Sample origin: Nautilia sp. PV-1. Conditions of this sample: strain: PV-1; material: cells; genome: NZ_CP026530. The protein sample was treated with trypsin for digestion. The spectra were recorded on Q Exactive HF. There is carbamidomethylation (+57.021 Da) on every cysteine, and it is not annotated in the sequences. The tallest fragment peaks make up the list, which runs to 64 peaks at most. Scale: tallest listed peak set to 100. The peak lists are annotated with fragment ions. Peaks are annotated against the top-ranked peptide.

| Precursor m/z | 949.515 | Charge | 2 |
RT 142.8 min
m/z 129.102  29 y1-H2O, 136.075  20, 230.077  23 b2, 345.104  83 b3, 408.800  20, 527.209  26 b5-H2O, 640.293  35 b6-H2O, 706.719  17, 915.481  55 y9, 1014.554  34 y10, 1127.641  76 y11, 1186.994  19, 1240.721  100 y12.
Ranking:
1) NDDVTILLVEQNAAAALK (probable)
Molecular formula: C82H140N22O29
Share of listed intensity explained: 86%
Cleavages seen: 6 of 17
Protein match: High affinity branched-chain amino acid ABC transporter, ATP-binding protein (NAMH_0211, B9L7M6)
Stretches of unproven order: N1-D2, V4-I6, E10-K18